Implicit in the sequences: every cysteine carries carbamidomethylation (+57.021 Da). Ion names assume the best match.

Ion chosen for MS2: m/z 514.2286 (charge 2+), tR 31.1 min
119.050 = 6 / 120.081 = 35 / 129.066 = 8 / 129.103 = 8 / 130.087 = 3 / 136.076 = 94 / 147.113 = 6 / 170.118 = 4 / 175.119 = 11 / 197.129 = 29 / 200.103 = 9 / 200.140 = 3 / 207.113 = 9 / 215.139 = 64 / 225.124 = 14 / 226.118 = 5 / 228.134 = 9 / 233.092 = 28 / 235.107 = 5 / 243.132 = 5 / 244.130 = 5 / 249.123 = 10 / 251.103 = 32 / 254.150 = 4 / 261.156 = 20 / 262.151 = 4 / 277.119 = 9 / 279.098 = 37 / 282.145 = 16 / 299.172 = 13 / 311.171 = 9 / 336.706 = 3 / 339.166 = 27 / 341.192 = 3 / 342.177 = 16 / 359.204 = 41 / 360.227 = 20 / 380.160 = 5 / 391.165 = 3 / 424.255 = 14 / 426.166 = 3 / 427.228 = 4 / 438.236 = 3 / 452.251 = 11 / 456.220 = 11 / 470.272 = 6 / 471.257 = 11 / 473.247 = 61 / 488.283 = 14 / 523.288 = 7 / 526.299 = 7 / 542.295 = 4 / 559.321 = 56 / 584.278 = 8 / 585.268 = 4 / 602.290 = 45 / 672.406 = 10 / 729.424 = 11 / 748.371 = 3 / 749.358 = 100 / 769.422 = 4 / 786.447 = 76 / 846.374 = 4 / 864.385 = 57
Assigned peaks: y(1)+ +R 175.12, y(2)+ +S 262.15, y(3)+ +P 359.20, y(4)+ +N 473.25, y(5)+ +Q(+0.98) 602.29, y(6)+ +F 749.36, y(7)+ +D 864.39, b(2)+ +YD 279.10, b(3)+ +F 426.17, y(3)-H2O+ 341.19, y(3)-NH3+ 342.18, y(4)-NH3+ 456.22, y(5)-H2O+ 584.28, y(5)-NH3+ 585.27, y(7)-H2O+ 846.37, a(2)+ 251.10, int. FQ(+0.98)-CO 249.12, int. FQ(+0.98) 277.12, imm. F 120.08, imm. Y 136.08
Sequence: YDFQ(+0.98)NPSR (99%)
Elemental formula: C45H62N12O16; Calculated monoisotopic mass: 1026.4407 Da; Precursor mass error: +1.9 ppm; Organism: Homo sapiens; Neutral mass: 1026.443 Da; Residues whose order the peaks leave open: none
Likely also present: EIGGLAQVNK (2+, m/z 514.79): y(1)+ 147.11, b(2)+ 243.13, y(2)+ 261.16, y(3)+ 360.23, y(4)+ 488.28, y(5)+ 559.32, y(6)+ 672.41, y(7)+ 729.42, y(8)+ 786.45

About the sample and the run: The sample was prepared from Homo sapiens. The protease used was trypsin. Ion dissociation was performed by HCD.